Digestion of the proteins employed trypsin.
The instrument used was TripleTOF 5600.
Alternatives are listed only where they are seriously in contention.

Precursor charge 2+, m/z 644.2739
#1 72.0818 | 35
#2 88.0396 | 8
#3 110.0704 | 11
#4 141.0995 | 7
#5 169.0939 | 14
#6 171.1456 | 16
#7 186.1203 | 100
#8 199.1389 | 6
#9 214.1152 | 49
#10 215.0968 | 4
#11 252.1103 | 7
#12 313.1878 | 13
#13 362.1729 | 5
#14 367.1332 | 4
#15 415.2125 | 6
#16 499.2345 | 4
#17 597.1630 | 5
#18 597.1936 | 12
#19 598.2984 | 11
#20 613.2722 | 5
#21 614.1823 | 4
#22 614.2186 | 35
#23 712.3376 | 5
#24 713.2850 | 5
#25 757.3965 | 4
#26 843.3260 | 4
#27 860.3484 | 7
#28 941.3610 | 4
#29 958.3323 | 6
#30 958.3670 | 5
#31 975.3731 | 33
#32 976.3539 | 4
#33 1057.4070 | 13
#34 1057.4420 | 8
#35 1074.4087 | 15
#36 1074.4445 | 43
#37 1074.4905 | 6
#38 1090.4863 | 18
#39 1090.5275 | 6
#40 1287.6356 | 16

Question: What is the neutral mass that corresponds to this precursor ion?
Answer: 1286.533 Da, where the mass equals 2 times (m/z − 1.00728).

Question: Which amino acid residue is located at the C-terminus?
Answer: Aspartate, D.

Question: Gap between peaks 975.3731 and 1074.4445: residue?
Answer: The interval measures 99.0714 and matches valine (V), residue mass 99.0684.

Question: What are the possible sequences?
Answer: NVVDFVHNDND, probability 0.99

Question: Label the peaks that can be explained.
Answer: 72.08 = Imm-V; 88.04 = Imm-D; 110.07 = Imm-H; 186.12 = a_2; 214.12 = b_2; 252.11 = int. HN; 313.19 = b_3; 362.17 = int. VDF; 367.13 = int. HND; 499.23 = int. DFVH; 597.19 = y_5-NH3; 614.22 = y_5; 713.29 = y_6; 843.33 = y_7-NH3; 860.35 = y_7; 958.37 = y_8-NH3; 975.37 = y_8; 1057.41 = y_9-NH3; 1074.44 = y_9

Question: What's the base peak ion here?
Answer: The ion a_2 accounts for m/z 186.1203: the first 2 residues (NV), charge 1+, minus CO.